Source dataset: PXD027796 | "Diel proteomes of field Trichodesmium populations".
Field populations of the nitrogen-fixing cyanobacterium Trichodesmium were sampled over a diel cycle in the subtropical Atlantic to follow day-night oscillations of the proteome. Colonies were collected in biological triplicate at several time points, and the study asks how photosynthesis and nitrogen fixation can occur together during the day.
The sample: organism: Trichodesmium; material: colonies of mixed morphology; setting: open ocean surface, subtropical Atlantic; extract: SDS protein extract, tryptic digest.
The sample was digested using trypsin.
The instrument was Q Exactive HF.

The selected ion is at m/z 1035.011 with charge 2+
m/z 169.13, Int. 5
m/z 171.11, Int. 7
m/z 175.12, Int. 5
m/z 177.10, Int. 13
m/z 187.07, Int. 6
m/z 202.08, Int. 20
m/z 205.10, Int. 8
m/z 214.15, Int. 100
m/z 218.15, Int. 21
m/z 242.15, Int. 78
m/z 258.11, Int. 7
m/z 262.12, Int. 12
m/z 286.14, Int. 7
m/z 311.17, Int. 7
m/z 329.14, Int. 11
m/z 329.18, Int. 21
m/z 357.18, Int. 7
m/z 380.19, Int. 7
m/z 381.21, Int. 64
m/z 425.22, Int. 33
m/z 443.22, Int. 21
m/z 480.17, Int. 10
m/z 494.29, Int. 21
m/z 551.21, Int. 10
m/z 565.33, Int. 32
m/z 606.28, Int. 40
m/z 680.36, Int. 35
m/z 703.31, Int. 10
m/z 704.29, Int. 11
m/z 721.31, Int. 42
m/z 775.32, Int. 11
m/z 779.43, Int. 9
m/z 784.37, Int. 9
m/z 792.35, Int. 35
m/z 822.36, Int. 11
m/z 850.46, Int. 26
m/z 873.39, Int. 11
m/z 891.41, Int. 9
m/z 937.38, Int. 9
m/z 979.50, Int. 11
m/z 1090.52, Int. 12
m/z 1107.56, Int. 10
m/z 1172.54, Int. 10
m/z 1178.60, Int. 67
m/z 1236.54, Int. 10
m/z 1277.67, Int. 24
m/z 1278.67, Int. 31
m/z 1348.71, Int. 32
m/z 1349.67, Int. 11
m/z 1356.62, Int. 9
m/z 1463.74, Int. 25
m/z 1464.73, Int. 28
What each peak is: 171.11: b1, 187.07: int DA, 202.08: int SN, 214.15: a2, 218.15: y2, 242.15: b2, 258.11: int QE, 311.17: b3-H2O, 329.14: int AQE, 329.18: b3, 357.18: int DAVA, 381.21: y3, 425.22: b4-H2O, 443.22: b4, 480.17: int SNYD, 494.29: y4, 565.33: y5, 606.28: b5, 680.36: y6, 703.31: b6-H2O, 704.29: b6-NH3, 721.31: b6, 775.32: b7-NH3, 779.43: y7, 792.35: b7, 850.46: y8, 891.41: b8, 979.50: y9, 1090.52: b10, 1107.56: y10, 1178.60: y11, 1277.67: y12, 1278.67: y12 iso1, 1348.71: y13, 1463.74: y14
Candidate: [Carbamidomethyl]-LASNYDAVAQEAVDAIYAK
Confidence in the match: high
Other possibilities: none
Mods: carbamidomethylation on the N-terminus
Cleavages seen: 17 of 18
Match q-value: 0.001